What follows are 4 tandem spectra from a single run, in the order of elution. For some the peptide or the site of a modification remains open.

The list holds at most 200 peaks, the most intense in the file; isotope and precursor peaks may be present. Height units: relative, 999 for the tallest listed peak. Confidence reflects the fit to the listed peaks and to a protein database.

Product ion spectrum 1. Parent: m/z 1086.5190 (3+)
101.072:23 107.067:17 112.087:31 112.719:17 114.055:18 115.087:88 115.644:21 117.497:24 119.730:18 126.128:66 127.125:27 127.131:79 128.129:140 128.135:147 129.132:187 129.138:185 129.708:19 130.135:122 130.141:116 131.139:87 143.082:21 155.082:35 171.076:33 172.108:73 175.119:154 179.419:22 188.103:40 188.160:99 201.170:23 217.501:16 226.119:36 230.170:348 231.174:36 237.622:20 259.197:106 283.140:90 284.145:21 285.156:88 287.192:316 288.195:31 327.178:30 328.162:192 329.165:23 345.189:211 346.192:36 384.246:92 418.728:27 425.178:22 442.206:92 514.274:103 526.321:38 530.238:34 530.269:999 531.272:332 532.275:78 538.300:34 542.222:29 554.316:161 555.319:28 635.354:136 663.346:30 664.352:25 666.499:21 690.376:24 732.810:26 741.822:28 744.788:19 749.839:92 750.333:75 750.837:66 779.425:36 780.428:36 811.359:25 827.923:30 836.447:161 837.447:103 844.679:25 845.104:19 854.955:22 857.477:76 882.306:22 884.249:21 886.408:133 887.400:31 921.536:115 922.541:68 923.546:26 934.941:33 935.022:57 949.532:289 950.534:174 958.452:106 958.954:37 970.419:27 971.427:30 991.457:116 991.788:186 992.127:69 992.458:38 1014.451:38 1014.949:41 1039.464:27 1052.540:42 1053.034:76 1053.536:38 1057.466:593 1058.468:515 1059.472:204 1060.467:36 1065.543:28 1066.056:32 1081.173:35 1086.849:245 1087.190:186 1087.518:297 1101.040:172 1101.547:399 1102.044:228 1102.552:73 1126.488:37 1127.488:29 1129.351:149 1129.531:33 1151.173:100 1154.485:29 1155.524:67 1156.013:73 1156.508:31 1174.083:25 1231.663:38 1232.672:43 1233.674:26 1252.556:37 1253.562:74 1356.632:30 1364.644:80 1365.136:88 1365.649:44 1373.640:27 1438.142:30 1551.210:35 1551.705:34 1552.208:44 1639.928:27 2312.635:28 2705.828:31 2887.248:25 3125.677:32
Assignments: 175.12 [y1], 345.19 [y3], 530.27 [y5], 886.41 [y9], 1057.47 [y11], 749.84 [y15++], 287.19 [b1], 384.25 [b2], 554.32 [b4], 779.43 [b6], 836.45 [b7], 949.53 [b8], 1231.66 [b11], 1101.04 [b21++], 1364.64 [b27++], 327.18 [y3-H2O], 328.16 [y3-NH3], 1039.46 [y11-H2O], 1154.49 [y12-H2O], 259.20 [a1], 526.32 [a4], 921.54 [a8], 143.08 [P(ox)G-CO internal], 155.08 [GP internal], 171.08 [P(ox)G internal], 226.12 [PQ internal], 283.14 [GPQ internal], 442.21 [P(ox)GRD internal], 542.22 [PGSDGQ internal], 101.07 [imm. Q], 112.09 [imm. R-NH3], 230.17 [whole tag], 126.13 [reporter], 127.13 [reporter], 127.13 [reporter], 128.13 [reporter], 128.14 [reporter], 129.13 [reporter], 129.14 [reporter], 130.14 [reporter], 130.14 [reporter], 131.14 [reporter], 231.17 [whole tag M+1], 284.15 [GPQ internal M+1], 288.20 [b1 M+1], 329.17 [y3-NH3 M+1], 346.19 [y3 M+1], 531.27 [y5 M+1], 532.28 [y5 M+2], 555.32 [b4 M+1], 780.43 [b6 M+1], 837.45 [b7 M+1], 922.54 [a8 M+1], 923.55 [a8 M+2], 950.53 [b8 M+1], 1058.47 [y11 M+1], 1059.47 [y11 M+2], 1060.47 [y11 M+3], 1101.55 [b21++ M+1], 1102.04 [b21++ M+2], 1102.55 [b21++ M+3], 1232.67 [b11 M+1], 1233.67 [b11 M+2], 1365.14 [b27++ M+1], 1365.65 [b27++ M+2]
Sequence: (tmt)-GPP(ox)GPQGLPGQP(ox)GTAGEP(ox)GRDGNPGSDGQP(ox)GR, 0.35

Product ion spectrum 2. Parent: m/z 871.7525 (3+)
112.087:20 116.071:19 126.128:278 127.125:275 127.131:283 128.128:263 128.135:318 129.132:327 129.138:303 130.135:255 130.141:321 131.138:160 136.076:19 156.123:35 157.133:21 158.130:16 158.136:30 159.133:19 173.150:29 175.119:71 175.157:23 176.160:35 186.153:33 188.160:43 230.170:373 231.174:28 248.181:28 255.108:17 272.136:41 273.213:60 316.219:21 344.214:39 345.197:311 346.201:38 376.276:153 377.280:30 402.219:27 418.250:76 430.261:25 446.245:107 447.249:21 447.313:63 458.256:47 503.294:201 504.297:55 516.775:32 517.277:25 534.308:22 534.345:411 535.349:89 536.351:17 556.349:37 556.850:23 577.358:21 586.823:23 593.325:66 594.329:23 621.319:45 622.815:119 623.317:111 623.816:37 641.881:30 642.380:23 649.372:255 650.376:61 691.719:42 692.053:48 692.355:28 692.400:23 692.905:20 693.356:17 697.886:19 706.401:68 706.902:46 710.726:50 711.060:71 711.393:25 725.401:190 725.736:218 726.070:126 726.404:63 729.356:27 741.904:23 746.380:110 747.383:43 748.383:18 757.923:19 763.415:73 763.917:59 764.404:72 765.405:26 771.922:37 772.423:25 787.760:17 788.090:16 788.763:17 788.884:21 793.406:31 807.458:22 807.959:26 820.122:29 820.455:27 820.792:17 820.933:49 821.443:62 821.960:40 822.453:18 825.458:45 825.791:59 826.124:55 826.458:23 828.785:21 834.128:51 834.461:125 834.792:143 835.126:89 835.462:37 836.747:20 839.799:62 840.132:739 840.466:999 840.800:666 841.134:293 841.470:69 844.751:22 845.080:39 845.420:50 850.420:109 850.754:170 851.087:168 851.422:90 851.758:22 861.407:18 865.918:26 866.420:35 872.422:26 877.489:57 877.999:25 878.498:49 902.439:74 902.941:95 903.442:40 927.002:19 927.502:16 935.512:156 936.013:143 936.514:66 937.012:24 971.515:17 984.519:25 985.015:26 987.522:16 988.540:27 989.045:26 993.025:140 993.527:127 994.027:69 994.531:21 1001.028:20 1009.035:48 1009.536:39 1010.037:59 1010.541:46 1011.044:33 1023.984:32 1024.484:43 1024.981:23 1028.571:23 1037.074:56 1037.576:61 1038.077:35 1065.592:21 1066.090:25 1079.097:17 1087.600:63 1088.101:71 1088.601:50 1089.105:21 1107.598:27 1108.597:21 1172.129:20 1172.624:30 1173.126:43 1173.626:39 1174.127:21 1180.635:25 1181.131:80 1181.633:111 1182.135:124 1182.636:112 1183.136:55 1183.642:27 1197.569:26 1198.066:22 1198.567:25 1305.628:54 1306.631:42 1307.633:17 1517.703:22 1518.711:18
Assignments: 175.12 [y1], 503.29 [y4], 746.38 [y6], 861.41 [y7], 1305.63 [y11], 1517.70 [y13], 344.21 [b1], 458.26 [b2], 621.32 [b3], 692.36 [b4], 793.41 [b5], 272.14 [y2-NH3], 729.36 [y6-NH3], 316.22 [a1], 430.26 [a2], 593.33 [a3], 765.41 [a5], 850.42 [precursor-CH4SO+++], 112.09 [imm. R-NH3], 136.08 [imm. Y], 230.17 [whole tag], 126.13 [reporter], 127.13 [reporter], 127.13 [reporter], 128.13 [reporter], 128.14 [reporter], 129.13 [reporter], 129.14 [reporter], 130.14 [reporter], 130.14 [reporter], 131.14 [reporter], 231.17 [whole tag M+1], 504.30 [y4 M+1], 594.33 [a3 M+1], 693.36 [b4 M+1], 747.38 [y6 M+1], 748.38 [y6 M+2], 850.75 [precursor-CH4SO+++ M+1], 851.09 [precursor-CH4SO+++ M+2], 851.42 [precursor-CH4SO+++ M+3], 1306.63 [y11 M+1], 1307.63 [y11 M+2], 1518.71 [y13 M+1]
Sequence: (tmt)-NNYATM(ox)RPDSTE(me)IDQDTINR, 0.35

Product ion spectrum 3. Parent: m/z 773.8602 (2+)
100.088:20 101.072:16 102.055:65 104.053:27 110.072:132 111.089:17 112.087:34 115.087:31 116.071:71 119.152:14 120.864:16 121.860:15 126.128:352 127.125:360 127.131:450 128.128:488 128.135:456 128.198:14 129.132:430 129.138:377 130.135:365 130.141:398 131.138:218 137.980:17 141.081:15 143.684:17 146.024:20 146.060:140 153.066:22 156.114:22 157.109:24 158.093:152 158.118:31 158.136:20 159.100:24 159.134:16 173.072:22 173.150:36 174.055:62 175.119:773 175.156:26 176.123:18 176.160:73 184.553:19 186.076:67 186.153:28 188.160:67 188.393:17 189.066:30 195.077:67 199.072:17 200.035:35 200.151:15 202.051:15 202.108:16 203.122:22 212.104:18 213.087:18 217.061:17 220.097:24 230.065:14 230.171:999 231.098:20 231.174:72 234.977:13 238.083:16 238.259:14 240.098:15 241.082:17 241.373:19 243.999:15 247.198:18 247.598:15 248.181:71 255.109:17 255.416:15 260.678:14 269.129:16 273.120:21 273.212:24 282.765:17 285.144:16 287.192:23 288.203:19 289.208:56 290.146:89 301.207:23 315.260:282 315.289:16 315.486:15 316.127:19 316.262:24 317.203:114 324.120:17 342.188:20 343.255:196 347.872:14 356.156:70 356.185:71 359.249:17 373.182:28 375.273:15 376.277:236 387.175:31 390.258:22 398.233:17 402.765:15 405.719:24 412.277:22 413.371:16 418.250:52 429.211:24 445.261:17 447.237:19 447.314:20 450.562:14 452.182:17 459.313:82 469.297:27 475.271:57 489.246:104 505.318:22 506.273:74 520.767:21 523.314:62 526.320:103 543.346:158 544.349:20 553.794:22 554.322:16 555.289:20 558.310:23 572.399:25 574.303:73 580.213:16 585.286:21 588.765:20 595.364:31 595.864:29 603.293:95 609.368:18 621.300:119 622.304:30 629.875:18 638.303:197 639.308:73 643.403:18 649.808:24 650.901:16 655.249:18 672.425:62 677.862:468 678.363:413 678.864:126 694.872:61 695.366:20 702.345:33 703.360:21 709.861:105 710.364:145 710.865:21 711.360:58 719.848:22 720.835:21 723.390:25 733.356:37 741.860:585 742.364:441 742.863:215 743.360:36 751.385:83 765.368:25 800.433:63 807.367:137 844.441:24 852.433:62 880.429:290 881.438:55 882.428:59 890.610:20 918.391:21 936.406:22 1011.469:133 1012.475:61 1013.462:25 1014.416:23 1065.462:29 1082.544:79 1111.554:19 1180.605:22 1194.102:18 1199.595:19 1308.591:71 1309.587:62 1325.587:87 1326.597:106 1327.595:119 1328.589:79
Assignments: 175.12 [y1], 290.15 [y2], 317.20 [b1], 418.25 [b2], 475.27 [b3], 638.30 [b4], 751.39 [b5], 880.43 [b6], 1011.47 [b7], 157.11 [y1-H2O], 158.09 [y1-NH3], 273.12 [y2-NH3], 373.18 [y3-CH4SO], 603.29 [y5-CH4SO], 289.21 [a1], 390.26 [a2], 723.39 [a5], 852.43 [a6], 741.86 [precursor-CH4SO++], 102.06 [imm. E], 104.05 [imm. M], 112.09 [imm. R-NH3], 230.17 [whole tag], 126.13 [reporter], 127.13 [reporter], 127.13 [reporter], 128.13 [reporter], 128.14 [reporter], 129.13 [reporter], 129.14 [reporter], 130.14 [reporter], 130.14 [reporter], 131.14 [reporter], 176.12 [y1 M+1], 231.17 [whole tag M+1], 639.31 [b4 M+1], 742.36 [precursor-CH4SO++ M+1], 742.86 [precursor-CH4SO++ M+2], 743.36 [precursor-CH4SO++ M+3], 881.44 [b6 M+1], 1012.48 [b7 M+1]
Sequence: (tmt)-STGM(diox)IEMVM(ox)DR, 0.80; (tmt)-STGM(diox)IEM(ox)VMDR, 0.05
Organism: Mus musculus

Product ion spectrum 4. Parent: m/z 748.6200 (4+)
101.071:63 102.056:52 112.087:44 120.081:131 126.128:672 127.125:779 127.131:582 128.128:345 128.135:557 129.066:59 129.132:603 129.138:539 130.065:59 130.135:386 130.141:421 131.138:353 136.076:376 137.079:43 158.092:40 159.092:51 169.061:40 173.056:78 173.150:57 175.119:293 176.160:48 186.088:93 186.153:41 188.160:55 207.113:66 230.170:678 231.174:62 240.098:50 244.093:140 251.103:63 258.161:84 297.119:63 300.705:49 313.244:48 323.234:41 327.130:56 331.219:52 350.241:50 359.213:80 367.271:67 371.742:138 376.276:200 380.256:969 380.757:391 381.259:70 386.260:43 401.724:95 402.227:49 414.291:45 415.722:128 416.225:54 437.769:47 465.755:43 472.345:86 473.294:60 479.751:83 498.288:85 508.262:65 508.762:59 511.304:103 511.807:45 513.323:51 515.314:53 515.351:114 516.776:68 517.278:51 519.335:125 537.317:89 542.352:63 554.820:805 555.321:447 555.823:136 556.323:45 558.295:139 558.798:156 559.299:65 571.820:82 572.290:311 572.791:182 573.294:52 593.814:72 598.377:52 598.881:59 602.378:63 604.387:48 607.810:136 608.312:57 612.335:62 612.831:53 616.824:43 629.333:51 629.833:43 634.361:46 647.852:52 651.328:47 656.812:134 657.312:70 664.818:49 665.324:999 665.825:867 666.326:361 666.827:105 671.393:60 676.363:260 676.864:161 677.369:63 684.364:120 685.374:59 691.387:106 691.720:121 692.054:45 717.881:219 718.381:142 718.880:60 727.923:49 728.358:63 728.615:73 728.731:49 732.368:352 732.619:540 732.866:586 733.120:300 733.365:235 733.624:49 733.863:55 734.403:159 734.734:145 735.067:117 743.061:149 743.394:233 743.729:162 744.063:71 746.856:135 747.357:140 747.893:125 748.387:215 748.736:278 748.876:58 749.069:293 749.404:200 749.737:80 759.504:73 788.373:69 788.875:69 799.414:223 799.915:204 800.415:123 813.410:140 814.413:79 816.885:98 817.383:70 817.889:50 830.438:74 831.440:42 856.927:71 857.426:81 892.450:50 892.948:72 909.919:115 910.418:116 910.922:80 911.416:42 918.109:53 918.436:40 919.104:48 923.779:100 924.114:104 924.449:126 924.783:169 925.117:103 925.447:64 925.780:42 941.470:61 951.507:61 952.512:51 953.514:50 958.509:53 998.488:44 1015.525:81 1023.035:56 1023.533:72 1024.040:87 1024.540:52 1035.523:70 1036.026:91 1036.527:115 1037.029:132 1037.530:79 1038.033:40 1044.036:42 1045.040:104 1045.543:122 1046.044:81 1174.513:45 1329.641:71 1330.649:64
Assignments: 175.12 [y1], 323.23 [y3++], 759.50 [y4], 380.26 [y4++], 437.77 [y5++], 511.30 [y6++], 554.82 [y7++], 612.34 [y8++], 647.85 [y9++], 676.36 [y10++], 359.21 [b1], 515.31 [b2], 258.16 [b2++], 830.44 [b4], 415.72 [b4++], 479.75 [b5++], 1015.53 [b6], 508.26 [b6++], 572.29 [b7++], 607.81 [b8++], 1329.64 [b9], 665.32 [b9++], 746.86 [b10++], 158.09 [y1-NH3], 515.35 [y2-NH3], 371.74 [y4-NH3++], 498.29 [b2-NH3], 684.36 [b3-NH3], 813.41 [b4-NH3], 941.47 [b5-NH3], 998.49 [b6-NH3], 656.81 [b9-NH3++], 331.22 [a1], 732.37 [precursor-CH4SO++++], 129.07 [GA internal], 186.09 [QG internal], 244.09 [GAD internal], 101.07 [imm. Q], 102.06 [imm. E], 112.09 [imm. R-NH3], 120.08 [imm. F], 136.08 [imm. Y], 159.09 [imm. W], 230.17 [whole tag], 126.13 [reporter], 127.13 [reporter], 127.13 [reporter], 128.13 [reporter], 128.14 [reporter], 129.13 [reporter], 129.14 [reporter], 130.14 [reporter], 130.14 [reporter], 131.14 [reporter], 137.08 [imm. Y M+1], 231.17 [whole tag M+1], 380.76 [y4++ M+1], 381.26 [y4++ M+2], 416.23 [b4++ M+1], 508.76 [b6++ M+1], 511.81 [y6++ M+1], 555.32 [y7++ M+1], 555.82 [y7++ M+2], 556.32 [y7++ M+3], 572.79 [b7++ M+1], 573.29 [b7++ M+2], 608.31 [b8++ M+1], 612.83 [y8++ M+1], 657.31 [b9-NH3++ M+1], 665.83 [b9++ M+1], 666.33 [b9++ M+2], 666.83 [b9++ M+3], 676.86 [y10++ M+1], 677.37 [y10++ M+2], 732.62 [precursor-CH4SO++++ M+1], 732.87 [precursor-CH4SO++++ M+2], 733.12 [precursor-CH4SO++++ M+3], 747.36 [b10++ M+1], 814.41 [b4-NH3 M+1], 831.44 [b4 M+1], 1330.65 [b9 M+1]
Sequence: (tmt)-ERWEQGQADYM(ox)GADSFDNIK(tmt)R isolated at M+1, 0.99
PTMs: a TMT 6/10/11-plex tag on the N-terminus, oxidation on M11 and a TMT 6/10/11-plex tag on K20; Formula: C123[13C]8H198N34[15N]2O42S; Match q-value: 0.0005; Organism: Mus musculus; Residues the ladder does not order: W3-E4, I19-K20

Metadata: The sample was taken from Mus musculus. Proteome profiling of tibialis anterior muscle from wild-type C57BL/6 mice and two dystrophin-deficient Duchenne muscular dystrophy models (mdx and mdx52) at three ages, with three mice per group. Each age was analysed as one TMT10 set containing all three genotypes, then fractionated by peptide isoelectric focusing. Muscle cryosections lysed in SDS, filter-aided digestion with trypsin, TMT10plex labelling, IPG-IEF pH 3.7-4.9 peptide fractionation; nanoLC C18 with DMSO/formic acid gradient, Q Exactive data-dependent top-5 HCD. Recorded for this sample: strain: C57BL/6 background; material: tibialis anterior muscle; health: mixed: healthy and Duchenne muscular dystrophy models; multiplexed genotypes: wild type, mdx, mdx52 (3 mice each); fraction: IEF fraction 40. Enzyme used for proteolysis: trypsin. Instrument: Q Exactive, HCD.